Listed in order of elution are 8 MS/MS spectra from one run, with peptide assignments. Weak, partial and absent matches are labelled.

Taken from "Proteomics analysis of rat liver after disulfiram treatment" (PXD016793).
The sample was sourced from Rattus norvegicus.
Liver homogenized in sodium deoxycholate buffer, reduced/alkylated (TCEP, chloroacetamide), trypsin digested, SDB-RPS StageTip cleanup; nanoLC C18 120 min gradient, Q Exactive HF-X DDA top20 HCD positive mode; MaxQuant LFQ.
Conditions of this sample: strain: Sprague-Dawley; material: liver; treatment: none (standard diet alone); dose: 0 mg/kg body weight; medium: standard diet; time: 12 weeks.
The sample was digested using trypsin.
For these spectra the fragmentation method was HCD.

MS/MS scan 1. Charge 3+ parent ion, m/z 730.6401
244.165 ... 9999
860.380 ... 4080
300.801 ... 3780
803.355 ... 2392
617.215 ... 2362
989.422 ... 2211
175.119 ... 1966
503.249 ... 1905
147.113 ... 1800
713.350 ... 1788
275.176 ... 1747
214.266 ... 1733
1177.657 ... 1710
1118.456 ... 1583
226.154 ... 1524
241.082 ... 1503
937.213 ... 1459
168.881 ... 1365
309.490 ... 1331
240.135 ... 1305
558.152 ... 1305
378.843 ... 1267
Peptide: QKANEEDEQEEGGDGASGDPK (strong, 90%)
Labelled peaks:
147.113: y(1)+
244.165: y(2)+
503.249: y(5)+
803.355: y(9)+
860.380: y(10)+
989.422: y(11)+
1118.456: y(12)+
226.154: y(2)-H2O+
240.135: b(2)-NH3+

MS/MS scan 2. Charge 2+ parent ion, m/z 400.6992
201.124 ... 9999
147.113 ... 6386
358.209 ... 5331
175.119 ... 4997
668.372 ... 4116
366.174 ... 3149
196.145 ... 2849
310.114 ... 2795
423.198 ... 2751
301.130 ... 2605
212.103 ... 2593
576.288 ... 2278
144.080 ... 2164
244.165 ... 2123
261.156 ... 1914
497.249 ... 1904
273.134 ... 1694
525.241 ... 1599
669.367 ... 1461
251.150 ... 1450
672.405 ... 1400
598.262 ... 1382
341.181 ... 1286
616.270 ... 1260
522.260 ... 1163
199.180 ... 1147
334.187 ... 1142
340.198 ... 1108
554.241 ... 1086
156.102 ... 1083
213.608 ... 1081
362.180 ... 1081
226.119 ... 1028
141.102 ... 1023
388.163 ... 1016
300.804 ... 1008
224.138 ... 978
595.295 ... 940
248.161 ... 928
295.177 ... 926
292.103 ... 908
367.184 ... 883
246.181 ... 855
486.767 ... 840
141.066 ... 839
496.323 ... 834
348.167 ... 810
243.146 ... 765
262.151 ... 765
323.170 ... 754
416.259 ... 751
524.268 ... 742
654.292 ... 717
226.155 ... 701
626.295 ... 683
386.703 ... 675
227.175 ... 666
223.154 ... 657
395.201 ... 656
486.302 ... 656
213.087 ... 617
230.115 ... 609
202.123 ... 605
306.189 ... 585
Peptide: no reliable match
A peptide near this m/z would explain some peaks: DIHYSVKPNK/3 at m/z 400.88, with y(1)+ 147.113, y(2)+ 261.156, y(3)+ 358.209, b(3)+ 366.174, y(4)+ 486.302, b(5)+ 616.270, y(6)+ 672.405

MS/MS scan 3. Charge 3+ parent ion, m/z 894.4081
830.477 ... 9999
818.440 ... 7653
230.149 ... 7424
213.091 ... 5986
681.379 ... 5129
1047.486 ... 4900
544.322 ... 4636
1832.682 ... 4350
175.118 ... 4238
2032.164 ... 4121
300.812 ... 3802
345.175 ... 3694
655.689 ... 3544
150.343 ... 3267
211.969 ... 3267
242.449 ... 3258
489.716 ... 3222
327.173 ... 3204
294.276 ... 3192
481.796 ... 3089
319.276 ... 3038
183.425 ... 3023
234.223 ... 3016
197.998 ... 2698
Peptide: TKDYQDFQHLDNENDHHQLQR (strong, 90%)
Labelled peaks:
175.118: y(1)+
544.322: y(4)+
681.379: y(5)+
818.440: y(6)+
230.149: b(2)+
345.175: b(3)+
327.173: b(3)-H2O+

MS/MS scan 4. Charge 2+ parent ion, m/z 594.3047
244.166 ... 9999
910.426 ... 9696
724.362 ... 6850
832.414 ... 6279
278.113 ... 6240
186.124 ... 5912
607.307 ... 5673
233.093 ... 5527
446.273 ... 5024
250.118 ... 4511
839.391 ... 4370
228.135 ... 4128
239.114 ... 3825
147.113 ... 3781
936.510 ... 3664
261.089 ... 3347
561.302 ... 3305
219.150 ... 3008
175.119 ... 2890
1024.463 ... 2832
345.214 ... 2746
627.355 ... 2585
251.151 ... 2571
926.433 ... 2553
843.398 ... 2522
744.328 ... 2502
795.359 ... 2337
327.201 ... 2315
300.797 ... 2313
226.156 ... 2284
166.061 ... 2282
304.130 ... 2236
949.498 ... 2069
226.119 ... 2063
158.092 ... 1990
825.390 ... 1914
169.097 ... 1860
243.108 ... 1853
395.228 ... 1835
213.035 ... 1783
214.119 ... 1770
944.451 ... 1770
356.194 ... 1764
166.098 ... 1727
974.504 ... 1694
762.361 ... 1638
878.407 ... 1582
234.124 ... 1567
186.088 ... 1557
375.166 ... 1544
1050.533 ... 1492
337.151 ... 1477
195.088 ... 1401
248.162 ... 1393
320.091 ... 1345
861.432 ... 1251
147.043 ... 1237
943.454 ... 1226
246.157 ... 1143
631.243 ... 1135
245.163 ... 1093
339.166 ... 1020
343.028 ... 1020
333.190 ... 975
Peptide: LNQPQPDFTK (strong, 85%)
Labelled peaks:
147.113: y(1)+
248.162: y(2)+
395.228: y(3)+
607.307: y(5)+
832.414: y(7)+
228.135: b(2)+
356.194: b(3)+
943.454: y(8)-NH3+
339.166: b(3)-NH3+
1024.463: b(9)-NH3+
Further peaks fit a co-eluting peptide: YNADYDLSAR/2 at m/z 594.27, with y(1)+ 175.119, y(2)+ 246.157, b(2)+ 278.113, y(3)+ 333.190, y(4)+ 446.273, y(5)+ 561.302, y(6)+ 724.362, y(7)+ 839.391, y(8)+ 910.426

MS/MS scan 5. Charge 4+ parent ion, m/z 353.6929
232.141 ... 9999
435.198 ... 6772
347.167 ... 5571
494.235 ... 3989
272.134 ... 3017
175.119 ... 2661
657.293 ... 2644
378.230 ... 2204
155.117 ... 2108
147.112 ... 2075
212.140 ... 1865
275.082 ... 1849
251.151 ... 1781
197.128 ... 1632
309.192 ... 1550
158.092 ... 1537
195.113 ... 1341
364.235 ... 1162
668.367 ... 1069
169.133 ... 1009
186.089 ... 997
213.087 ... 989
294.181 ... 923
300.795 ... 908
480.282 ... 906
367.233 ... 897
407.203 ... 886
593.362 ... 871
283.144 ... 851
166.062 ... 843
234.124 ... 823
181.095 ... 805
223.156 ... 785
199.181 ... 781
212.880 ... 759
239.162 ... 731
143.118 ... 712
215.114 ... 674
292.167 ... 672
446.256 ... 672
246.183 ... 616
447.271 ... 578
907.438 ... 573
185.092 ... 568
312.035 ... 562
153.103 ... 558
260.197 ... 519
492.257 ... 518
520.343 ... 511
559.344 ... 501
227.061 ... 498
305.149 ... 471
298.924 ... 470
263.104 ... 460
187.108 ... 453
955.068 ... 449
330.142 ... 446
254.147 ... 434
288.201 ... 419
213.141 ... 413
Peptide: unknown

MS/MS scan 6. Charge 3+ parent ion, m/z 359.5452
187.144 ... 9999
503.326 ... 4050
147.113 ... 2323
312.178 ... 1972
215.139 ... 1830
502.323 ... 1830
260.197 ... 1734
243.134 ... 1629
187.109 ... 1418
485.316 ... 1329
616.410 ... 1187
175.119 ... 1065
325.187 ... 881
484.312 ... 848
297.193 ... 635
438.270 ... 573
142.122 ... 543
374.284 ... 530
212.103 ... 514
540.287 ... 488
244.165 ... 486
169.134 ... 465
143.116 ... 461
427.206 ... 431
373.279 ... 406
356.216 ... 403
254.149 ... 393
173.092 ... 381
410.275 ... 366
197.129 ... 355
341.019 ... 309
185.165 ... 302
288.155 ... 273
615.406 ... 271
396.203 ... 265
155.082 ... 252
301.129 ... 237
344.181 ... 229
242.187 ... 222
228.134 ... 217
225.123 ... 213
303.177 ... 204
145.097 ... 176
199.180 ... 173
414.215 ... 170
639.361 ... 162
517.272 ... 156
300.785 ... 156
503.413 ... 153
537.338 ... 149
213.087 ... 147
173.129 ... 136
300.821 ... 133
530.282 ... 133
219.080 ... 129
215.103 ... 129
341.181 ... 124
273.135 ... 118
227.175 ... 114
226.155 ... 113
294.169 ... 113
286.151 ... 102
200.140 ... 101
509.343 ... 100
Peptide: PGGLLVIDHR (strong, 90%)
Labelled peaks:
175.119: y(1)+
312.178: y(2)+
427.206: y(3)+
540.287: y(4)+
639.361: y(5)+
155.082: b(2)+
212.103: b(3)+
325.187: b(4)+
438.270: b(5)+
537.338: b(6)+
294.169: y(2)-H2O+
297.193: a(4)+
410.275: a(5)+
509.343: a(6)+

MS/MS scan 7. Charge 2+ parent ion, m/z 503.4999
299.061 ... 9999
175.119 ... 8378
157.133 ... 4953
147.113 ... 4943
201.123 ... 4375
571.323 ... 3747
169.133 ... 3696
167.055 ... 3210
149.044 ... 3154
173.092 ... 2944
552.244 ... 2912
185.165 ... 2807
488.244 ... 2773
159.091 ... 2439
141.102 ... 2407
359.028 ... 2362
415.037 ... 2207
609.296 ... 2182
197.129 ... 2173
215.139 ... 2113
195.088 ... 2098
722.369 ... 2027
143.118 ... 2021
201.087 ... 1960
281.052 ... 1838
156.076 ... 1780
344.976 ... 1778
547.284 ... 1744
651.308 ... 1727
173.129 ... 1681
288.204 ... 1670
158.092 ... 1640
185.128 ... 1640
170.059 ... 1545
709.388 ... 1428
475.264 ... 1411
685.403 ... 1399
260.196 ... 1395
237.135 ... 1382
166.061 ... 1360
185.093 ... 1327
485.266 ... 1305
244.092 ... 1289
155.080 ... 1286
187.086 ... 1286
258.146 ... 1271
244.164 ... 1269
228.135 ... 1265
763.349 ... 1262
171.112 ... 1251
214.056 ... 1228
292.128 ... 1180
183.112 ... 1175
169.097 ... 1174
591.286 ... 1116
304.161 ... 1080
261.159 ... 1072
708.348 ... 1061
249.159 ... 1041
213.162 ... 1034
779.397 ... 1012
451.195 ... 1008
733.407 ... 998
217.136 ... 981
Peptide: unknown

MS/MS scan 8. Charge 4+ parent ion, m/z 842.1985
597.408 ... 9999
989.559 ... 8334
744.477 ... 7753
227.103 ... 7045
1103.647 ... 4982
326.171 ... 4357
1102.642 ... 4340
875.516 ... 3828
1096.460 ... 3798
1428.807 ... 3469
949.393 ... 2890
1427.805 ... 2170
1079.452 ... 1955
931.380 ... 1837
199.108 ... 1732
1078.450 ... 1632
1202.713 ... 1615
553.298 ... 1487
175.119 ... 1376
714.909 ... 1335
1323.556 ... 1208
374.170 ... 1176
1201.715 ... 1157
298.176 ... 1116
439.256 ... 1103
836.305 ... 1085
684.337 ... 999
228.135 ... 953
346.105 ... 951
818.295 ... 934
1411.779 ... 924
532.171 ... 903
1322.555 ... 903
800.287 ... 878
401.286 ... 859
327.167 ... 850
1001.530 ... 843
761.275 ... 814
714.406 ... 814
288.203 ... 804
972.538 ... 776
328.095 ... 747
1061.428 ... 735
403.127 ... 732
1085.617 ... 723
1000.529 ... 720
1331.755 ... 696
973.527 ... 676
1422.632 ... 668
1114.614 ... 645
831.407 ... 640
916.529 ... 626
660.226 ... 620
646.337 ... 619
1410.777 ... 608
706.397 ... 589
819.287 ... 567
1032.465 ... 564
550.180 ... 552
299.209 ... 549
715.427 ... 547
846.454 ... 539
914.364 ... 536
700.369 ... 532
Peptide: SLPGAEGSQPWLLHISHRDSIGPLGLDWGLR selected as M+1 (very weak, 15%) / VNLIGEHTDYNQGLVLPMALELVTVMVGSPR (very weak, 10%)
The fragments do not clearly separate these candidates.
Labelled peaks, taking the likeliest candidate:
175.119: y(1)+
288.203: y(2)+
846.454: y(15)++
298.176: b(3)+
Further peaks fit a co-eluting peptide: ESM[Oxidation]GEQTGLFPEVLNMFPVLLR/3 at m/z 841.76, with y(3)+ 401.286, b(5)+ 550.180, y(5)+ 597.408, y(6)+ 744.477, b(8)+ 836.305, y(7)+ 875.516, b(9)+ 949.393, y(8)+ 989.559, b(10)+ 1096.460, y(9)+ 1102.642, y(10)+ 1201.715, b(12)+ 1322.555, y(12)+ 1427.805